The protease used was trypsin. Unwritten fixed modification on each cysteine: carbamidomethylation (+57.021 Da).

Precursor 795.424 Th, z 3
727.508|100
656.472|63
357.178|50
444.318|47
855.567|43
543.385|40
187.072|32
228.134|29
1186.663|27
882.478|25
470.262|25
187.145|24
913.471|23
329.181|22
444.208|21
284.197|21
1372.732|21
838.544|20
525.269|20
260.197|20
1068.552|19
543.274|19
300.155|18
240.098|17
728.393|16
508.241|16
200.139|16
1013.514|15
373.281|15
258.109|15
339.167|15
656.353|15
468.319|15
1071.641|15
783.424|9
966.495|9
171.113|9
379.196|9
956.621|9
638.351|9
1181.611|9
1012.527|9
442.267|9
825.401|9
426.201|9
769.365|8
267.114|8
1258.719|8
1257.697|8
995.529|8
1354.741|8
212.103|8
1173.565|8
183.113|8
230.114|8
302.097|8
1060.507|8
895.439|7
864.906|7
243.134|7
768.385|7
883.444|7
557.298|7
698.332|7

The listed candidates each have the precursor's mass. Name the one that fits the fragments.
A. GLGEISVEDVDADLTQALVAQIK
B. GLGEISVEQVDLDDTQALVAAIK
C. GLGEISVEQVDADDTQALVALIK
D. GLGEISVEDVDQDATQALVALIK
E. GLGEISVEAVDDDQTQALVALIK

Answer: C (GLGEISVEQVDADDTQALVALIK). How many b and y ions does each candidate match? 7 for A, 11 for B, 21 for C, 15 for D and 15 for E.

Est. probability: 99%
Fragment assignments: y7+ at 727.508, y6+ at 656.472, b4+ at 357.178, y4+ at 444.318, y8+ at 855.567, y5+ at 543.385, int(GE) at 187.072, b3+ at 228.134, y11+ at 1186.663, b5+ at 470.262, y3++ at 187.145, b9+ at 913.471, a4+ at 329.181, int(SVEQ) at 444.208, int(ALV) at 284.197, y13+ at 1372.732, y8-NH3+ at 838.544, y2+ at 260.197, int(LGE) at 300.155, int(EQ-H2O) at 240.098, a3+ at 200.139, y3+ at 373.281, int(EQ) at 258.109, b4-H2O+ at 339.167, b7+ at 656.353, y10+ at 1071.641, b2+ at 171.113, y9+ at 956.621, b7-H2O+ at 638.351, b10+ at 1012.527, a5+ at 442.267, y12+ at 1257.697, y13-H2O+ at 1354.741, int(TQ-H2O) at 212.103, int(TQ) at 230.114, int(DAD) at 302.097, b9-H2O+ at 895.439, int(EI) at 243.134, b6+ at 557.298